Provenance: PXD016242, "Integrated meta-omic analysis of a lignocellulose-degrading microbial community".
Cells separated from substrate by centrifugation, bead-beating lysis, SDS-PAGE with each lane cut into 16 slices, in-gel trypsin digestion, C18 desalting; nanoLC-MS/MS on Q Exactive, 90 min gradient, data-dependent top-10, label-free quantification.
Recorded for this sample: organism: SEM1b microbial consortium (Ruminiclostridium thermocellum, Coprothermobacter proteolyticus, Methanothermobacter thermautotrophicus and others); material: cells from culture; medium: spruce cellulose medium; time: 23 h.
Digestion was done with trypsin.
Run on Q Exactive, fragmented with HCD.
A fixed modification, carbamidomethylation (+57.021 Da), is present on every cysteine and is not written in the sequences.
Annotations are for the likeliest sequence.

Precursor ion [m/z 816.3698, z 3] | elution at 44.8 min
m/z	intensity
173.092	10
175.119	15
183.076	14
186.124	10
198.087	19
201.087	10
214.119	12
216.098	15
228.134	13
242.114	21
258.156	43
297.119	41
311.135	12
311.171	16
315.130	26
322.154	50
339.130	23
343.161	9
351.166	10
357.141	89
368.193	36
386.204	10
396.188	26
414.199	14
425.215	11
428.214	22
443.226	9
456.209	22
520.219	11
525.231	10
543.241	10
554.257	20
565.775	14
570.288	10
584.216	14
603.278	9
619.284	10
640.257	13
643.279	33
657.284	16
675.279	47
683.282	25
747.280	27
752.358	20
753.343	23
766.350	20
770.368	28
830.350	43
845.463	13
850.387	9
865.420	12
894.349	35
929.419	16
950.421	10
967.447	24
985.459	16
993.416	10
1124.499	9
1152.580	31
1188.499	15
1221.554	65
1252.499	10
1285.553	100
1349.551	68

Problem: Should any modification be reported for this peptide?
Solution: Yes - oxidation on M18 and oxidation on M20.

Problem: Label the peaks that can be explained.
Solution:
- 1285.553: y11-CH4SO
- 357.141: internal-PGSD
- 1349.551: y11
- 322.154: y2
- 675.279: y11²⁺
- 258.156: y2-CH4SO
- 830.350: y6-CH4SO
- 297.119: b3-H2O
- 894.349: y6
- 643.279: y11-CH4SO²⁺
- 770.368: b7
- 747.280: y5
- 396.188: b4-H2O
- 315.130: b3
- 683.282: y5-CH4SO
- 967.447: b9-H2O
- 753.343: b7-NH3
- 456.209: internal-PGSDV
- 242.114: internal-PGS
- 752.358: b7-H2O
- 198.087: internal-NT-H2O
- 657.284: b6
- 985.459: b9
- 929.419: y7-CH4SO
- 175.119: y1
- 1188.499: y10-CH4SO
- 216.098: internal-NT
- 414.199: b4
- 183.076: b2-H2O
- 584.216: y4
- 228.134: internal-NI
- 640.257: b6-NH3
- 214.119: internal-NV
- 520.219: y4-CH4SO
- 993.416: y7
- 386.204: a4
- 201.087: b2
- 1252.499: y10
- 543.241: b5
- 525.231: b5-H2O
- 186.124: internal-NV-CO
- 173.092: a2
- 343.161: internal-NVE
- 443.226: internal-NINT
- 603.278: internal-PGSDVF

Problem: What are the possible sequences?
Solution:
#1 EANVENINTIPGSDVFYM[Oxidation]DM[Oxidation]R | 99%

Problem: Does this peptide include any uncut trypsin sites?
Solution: Missed cleavages: none.